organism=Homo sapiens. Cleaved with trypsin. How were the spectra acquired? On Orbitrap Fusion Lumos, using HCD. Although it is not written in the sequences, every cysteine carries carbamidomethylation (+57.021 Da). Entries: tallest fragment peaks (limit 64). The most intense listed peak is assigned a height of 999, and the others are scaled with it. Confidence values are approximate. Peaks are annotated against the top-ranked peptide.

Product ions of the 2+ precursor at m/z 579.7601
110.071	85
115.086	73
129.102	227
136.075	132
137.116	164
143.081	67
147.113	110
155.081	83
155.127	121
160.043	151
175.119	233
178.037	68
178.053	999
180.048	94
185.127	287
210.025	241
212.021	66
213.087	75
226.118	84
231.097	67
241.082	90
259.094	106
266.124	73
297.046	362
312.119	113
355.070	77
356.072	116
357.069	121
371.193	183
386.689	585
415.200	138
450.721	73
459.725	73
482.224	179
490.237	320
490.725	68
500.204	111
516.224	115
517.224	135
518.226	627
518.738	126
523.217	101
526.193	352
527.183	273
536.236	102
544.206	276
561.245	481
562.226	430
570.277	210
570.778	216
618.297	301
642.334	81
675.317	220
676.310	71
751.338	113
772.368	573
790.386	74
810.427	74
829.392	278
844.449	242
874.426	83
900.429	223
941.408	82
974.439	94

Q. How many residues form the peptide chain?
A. Length: 14 residues.

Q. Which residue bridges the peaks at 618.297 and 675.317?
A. Measured gap 57.020 versus residue mass 57.021: a match to glycine (G).

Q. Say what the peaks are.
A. [(175.12, "y1"), (490.24, "y6"), (618.30, "y8"), (675.32, "y9"), (772.37, "y10"), (386.69, "y10++"), (829.39, "y11"), (415.20, "y11++"), (900.43, "y12"), (450.72, "y12++"), (259.09, "b2"), (241.08, "b2-H2O"), (312.12, "b3-H2O"), (523.22, "b6-H2O"), (231.10, "a2"), (226.12, "int(AGP)")]

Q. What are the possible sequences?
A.
1. EEAGPGGAGGGGSR: 99%

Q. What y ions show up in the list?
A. y1, y6, y8, y9, y10, y11 and y12.

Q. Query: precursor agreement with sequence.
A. Since the calculated m/z is 579.7603, the error works out to -0.4 ppm.

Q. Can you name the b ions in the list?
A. b2.